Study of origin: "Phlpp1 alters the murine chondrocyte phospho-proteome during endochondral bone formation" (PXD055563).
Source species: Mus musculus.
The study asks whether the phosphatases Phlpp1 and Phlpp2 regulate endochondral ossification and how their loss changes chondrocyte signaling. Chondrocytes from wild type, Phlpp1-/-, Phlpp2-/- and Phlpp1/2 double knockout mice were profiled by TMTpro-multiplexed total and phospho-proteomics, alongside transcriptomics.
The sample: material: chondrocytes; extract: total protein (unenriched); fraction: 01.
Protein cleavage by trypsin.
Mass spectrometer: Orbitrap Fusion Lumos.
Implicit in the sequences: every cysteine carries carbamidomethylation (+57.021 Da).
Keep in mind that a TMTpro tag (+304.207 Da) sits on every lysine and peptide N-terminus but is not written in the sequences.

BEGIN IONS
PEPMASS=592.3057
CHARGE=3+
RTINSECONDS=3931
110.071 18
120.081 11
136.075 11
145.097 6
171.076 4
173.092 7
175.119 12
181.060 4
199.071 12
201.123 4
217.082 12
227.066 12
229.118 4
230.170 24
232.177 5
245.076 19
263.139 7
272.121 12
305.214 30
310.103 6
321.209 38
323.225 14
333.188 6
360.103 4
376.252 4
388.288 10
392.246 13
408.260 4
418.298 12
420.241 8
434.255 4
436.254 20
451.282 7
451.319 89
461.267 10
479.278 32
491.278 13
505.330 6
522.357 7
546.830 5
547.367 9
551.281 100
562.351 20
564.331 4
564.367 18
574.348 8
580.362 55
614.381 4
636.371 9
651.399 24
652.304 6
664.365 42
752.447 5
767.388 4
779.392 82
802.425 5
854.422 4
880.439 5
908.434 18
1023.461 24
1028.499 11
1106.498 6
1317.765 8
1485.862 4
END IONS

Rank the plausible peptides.
MDIDEDTAEK [99%]

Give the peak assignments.
451.319 is y1 | 580.362 is y2 | 651.399 is y3 | 752.447 is y4 | 436.254 is b1 | 551.281 is b2 | 664.365 is b3 | 779.392 is b4 | 908.434 is b5 | 1023.461 is b6 | 562.351 is y2-H2O | 1106.498 is b7-H2O | 408.260 is a1 | 636.371 is a3 | 880.439 is a5 | 145.097 is TA-CO internal | 173.092 is TA internal | 199.071 is DT-H2O internal | 201.123 is DI-CO internal | 217.082 is DT internal | 227.066 is DE-H2O internal | 229.118 is DI internal | 245.076 is DE internal | 360.103 is DED internal | 305.214 is whole tag

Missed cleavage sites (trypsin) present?
None.

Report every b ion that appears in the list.
b1, b2, b3, b4, b5 and b6.

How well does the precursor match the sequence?
A theoretical m/z of 592.3057 puts the error at +0.1 ppm.

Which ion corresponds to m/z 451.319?
The ion at m/z 451.319 is y1, corresponding to the last residue (K), charge 1+.